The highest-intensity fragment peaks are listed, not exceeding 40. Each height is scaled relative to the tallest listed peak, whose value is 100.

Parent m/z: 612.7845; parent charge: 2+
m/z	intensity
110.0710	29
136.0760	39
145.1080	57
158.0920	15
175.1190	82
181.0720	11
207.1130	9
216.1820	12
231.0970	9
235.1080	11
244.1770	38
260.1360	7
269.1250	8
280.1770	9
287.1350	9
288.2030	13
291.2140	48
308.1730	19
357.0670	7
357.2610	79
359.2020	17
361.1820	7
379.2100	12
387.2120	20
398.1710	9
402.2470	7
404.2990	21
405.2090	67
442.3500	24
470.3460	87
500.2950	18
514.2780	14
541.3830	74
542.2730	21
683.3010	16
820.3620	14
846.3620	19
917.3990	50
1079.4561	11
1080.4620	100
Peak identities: 175.1190 y1 | 405.2090 y3 | 683.3010 y5 | 846.3620 y6 | 917.3990 y7 | 308.1730 b1 | 379.2100 b2 | 542.2730 b3 | 820.3620 b5 | 158.0920 y1-17 | 287.1350 y2-17 | 280.1770 a1 | 514.2780 a3 | 398.1710 internal AYY | 136.0760 imm. Y | 145.1080 cleaved tag
Assignment: (+144.10)-YAYYDTER
Confidence: high, 99%
Lower-ranked matches: none in contention
Mass error: -2.9 ppm; Bonds covered: 5 of 7; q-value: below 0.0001; Protein's organism: Mus musculus; Stretches of unproven order: Y4-D5, T6-E7

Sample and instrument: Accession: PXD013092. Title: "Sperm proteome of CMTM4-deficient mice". Species of origin: Mus musculus. Conditions of this sample: material: sperm; itraq mix: Cmtm4 knockout and wild type. The peptides result from digestion with trypsin. Acquired on Q Exactive.